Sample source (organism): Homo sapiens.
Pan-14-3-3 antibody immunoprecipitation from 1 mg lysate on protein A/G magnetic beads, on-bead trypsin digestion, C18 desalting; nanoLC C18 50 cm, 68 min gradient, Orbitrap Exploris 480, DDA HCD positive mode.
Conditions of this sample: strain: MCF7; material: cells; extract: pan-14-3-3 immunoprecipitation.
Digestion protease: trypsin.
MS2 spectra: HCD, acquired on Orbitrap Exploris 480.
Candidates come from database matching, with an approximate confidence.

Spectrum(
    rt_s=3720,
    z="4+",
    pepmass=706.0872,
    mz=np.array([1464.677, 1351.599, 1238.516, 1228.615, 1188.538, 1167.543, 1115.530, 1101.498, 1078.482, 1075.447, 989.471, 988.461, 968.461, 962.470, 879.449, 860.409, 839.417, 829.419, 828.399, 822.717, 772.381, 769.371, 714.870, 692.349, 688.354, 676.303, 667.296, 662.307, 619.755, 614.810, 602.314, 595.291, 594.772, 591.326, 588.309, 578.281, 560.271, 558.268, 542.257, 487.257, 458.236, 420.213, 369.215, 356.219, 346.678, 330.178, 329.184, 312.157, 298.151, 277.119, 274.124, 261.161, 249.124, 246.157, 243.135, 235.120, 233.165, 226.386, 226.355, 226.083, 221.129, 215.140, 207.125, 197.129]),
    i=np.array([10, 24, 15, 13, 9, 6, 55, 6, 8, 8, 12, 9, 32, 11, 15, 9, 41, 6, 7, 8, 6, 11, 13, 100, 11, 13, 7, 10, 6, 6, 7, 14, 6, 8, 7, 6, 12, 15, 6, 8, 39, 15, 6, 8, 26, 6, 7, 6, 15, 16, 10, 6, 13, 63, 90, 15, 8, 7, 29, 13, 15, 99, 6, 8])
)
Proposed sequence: LELC[+57.0215]ATRPEGTDSYIFEFPHPDAR
Estimated confidence: high
Lower-ranked matches: none close
Mods: carbamidomethylation on C4
Elemental formula: C125H185N33O40S
Mass error: +0.7 ppm
Share of listed intensity explained: 67%
Bonds covered: 11 of 23
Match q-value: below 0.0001
Protein match: Rho guanine nucleotide exchange factor 17 (ARHGEF17, Q96PE2)
Neutral mass: 2820.320 Da
Residues the ladder does not order: L1-E2, A5-T11, D12-I15, P21-D22, A23-R24
Matched peaks:
246.16,y2
458.24,y4
595.29,y5
298.15,y5^2+
692.35,y6
346.68,y6^2+
839.42,y7
420.21,y7^2+
968.46,y8
1115.53,y9
558.27,y9^2+
769.37,y20^3+
822.72,y21^3+
860.41,y22^3+
243.14,b2
356.22,b3
1228.62,b11
614.81,b11^2+
215.14,a2
207.13,internal PH-CO
233.17,internal IF-CO
235.12,internal PH
249.12,internal FE-CO
261.16,internal IF
274.12,internal LC[+57.0215]
277.12,internal FE